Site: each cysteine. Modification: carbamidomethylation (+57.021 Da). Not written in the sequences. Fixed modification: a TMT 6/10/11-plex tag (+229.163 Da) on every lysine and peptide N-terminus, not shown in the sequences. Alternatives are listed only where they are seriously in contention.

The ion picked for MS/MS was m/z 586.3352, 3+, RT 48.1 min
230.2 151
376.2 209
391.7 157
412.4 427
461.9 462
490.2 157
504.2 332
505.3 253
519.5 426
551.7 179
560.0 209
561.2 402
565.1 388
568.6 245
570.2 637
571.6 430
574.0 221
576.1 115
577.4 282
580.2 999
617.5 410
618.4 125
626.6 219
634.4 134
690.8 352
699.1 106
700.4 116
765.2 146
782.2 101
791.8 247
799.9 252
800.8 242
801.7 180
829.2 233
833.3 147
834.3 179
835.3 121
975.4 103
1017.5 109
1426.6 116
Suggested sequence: FLPISSTPQPERR
How sure: very high
Chemical formula: C76[13C]4H130N21[15N]O22 | Calculated monoisotopic mass: 1755.9835 Da | Precursor mass error: +0.2 ppm | Protein: Protein spire homolog 1 (Spire1, Q52KF3) | Protein positions: 345-357 | Organism: Mus musculus
Peak labels:
690.8  y12^2
791.8  b12^2
490.2  b2
391.7  y6^2
634.4  y11^2
700.4  b4
1426.6  b11
975.4  b7
782.2  y6

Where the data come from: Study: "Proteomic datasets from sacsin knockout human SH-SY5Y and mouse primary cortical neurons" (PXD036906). Derived from Mus musculus. The proteins were cleaved with trypsin. Ion dissociation was performed by CID. Fragment masses are of low resolution, good to about 0.5 m/z.